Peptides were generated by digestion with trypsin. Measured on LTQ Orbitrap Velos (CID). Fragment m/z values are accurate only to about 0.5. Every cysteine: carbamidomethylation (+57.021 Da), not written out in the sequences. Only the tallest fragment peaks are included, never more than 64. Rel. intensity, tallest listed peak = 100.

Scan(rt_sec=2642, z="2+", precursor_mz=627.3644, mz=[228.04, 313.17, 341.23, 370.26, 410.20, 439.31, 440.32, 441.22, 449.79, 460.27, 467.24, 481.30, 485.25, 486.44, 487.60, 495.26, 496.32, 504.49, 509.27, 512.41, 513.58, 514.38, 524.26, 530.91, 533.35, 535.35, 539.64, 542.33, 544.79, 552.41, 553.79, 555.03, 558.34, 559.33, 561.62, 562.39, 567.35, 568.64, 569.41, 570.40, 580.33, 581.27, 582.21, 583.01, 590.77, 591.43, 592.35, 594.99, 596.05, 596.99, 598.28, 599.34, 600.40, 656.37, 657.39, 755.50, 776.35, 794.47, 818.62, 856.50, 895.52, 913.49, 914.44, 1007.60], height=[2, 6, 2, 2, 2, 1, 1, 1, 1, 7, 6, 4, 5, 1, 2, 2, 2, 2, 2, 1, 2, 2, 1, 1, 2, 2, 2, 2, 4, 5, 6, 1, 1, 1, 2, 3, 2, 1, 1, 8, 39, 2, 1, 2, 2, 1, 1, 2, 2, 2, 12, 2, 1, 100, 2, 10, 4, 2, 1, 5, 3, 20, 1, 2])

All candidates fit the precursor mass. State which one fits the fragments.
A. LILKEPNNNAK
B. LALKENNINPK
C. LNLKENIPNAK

C
How many b and y ions match? 5 for A, 3 for B and 8 for C.

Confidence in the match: 0.90
Fragment annotation: 656.37 -> y6 | 913.49 -> y8 | 341.23 -> b3 | 598.28 -> b5 | 895.52 -> y8-H2O | 580.33 -> b5-H2O | 313.17 -> a3 | 570.40 -> a5 | 599.34 -> b5 M+1 | 657.39 -> y6 M+1 | 914.44 -> y8 M+1